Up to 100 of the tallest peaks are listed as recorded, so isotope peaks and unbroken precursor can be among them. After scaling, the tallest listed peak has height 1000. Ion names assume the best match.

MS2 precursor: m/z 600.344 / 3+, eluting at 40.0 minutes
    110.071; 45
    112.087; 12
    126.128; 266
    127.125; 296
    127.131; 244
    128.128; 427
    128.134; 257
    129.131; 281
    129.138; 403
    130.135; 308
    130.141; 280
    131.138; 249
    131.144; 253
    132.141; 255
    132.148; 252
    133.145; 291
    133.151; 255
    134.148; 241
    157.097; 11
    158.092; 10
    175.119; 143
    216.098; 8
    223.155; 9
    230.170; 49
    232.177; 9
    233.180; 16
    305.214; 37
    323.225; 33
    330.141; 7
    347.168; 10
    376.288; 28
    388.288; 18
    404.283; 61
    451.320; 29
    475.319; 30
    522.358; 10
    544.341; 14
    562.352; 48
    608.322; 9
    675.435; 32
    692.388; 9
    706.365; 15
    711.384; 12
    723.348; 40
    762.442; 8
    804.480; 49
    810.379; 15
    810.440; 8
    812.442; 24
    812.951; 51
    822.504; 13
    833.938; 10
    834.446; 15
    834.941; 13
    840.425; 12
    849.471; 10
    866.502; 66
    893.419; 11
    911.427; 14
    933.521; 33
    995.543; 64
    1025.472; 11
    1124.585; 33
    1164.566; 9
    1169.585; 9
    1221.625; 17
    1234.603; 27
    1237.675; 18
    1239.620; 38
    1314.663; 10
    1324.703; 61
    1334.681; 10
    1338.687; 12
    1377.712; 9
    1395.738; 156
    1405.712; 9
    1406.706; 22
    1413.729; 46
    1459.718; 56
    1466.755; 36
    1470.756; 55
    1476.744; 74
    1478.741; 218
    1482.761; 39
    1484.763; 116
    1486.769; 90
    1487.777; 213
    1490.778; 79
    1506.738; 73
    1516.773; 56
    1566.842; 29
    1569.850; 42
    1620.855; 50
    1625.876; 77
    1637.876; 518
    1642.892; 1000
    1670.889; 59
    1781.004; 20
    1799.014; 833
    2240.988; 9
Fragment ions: 175.119: y1+ +R; 347.168: y3+ +GD; 866.502: y5+ +SK[TMTpro]; 995.543: y6+ +E; 1124.585: y7+ +E; 1237.675: y8+ +L; 1324.703: y9+ +S; 1395.738: y10+ +A; 404.283: b1+ +[TMTpro]-V; 475.319: b2+ +A; 562.352: b3+ +S; 675.435: b4+ +L; 804.480: b5+ +E; 933.521: b6+ +E; 812.951: b10++; 158.092: y1-NH3+; 330.141: y3-NH3+; 762.442: y4-NH3+; 849.471: y5-NH3+; 544.341: b3-H2O+; 376.288: a1+; 1799.014: precursor+; 112.087: immonium R-NH3; 305.214: tag ion; 126.128: tag reporter; 127.125: tag reporter; 127.131: tag reporter; 128.128: tag reporter; 128.134: tag reporter; 129.131: tag reporter; 129.138: tag reporter; 130.135: tag reporter; 130.141: tag reporter; 131.138: tag reporter; 131.144: tag reporter; 132.141: tag reporter; 132.148: tag reporter; 133.145: tag reporter; 133.151: tag reporter; 134.148: tag reporter
Rank 1: [TMTpro]-VASLEESK[TMTpro]GDR (prob. 99%)
Modifications: a TMTpro tag on the N-terminus and a TMTpro tag on K8
Calculated mass: 1798.0082 Da
Share of listed intensity explained: 64%
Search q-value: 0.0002
Protein match: Cytoskeleton-associated protein 4 (Ckap4, D3ZH41)
Order taken from the database: S7-K8, G9-D10

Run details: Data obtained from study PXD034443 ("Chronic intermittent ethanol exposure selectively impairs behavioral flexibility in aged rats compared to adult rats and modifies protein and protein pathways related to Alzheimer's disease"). Sample: Rattus norvegicus. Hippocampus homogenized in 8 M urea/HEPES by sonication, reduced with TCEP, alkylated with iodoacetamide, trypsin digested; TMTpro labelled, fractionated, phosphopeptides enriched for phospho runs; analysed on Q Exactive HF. The proteins underwent trypsin digestion. Acquisition instrument: Q Exactive HF.